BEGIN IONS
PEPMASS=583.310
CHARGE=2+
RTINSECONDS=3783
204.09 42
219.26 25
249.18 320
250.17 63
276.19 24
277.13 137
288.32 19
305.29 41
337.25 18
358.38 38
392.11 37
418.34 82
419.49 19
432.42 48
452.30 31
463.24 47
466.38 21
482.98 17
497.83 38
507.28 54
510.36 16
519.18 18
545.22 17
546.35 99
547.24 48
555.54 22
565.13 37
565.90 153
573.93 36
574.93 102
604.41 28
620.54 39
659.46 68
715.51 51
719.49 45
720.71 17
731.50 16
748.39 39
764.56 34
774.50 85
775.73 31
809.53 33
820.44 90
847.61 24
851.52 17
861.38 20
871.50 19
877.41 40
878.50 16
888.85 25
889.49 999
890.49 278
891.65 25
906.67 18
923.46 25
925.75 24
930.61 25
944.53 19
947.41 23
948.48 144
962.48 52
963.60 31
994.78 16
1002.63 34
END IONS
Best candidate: YIDDLQLTGK
Confidence in the match: very high, 99%
Taxon: Myxococcus xanthus; Precursor neutral mass: 1164.605 Da; Residues whose order the peaks leave open: G9-K10
Identified fragments: y2+ 204.09 | y3+ 305.29 | y4+ 418.34 | y5+ 546.35 | y6+ 659.46 | y7+ 774.50 | y8+ 889.49 | y9+ 1002.63 | b2+ 277.13 | b3+ 392.11 | b4+ 507.28 | b6+ 748.39 | b7+ 861.38 | b8+ 962.48 | y8-H2O+ 871.50 | b8-H2O+ 944.53 | a2+ 249.18 | y4+ iso1 419.49 | y5+ iso1 547.24 | y8+ iso1 890.49 | b8+ iso1 963.60

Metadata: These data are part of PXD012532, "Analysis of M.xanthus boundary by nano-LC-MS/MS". The sample was prepared from Myxococcus xanthus DK 1622. Proteomics of Myxococcus xanthus colony boundaries formed between wild-type DK1622 and the incompatible immunity mutant ΔMXAN_0049 on agar plates. Cells from the boundary zone are compared with cells from non-boundary interaction zones (DK1622 against DK1622 and ΔMXAN_0049 against ΔMXAN_0049), with three biological replicates each. Experimental condition: strain: DK1622; material: colony cells from interaction zone; medium: CTT agar (1.5%); pairing: wild type with wild type (non-boundary); genotype: wild type. The proteins had been digested by trypsin. Spectra from LTQ Orbitrap Velos, fragmentation method CID. Fragment m/z values are accurate only to about 0.5.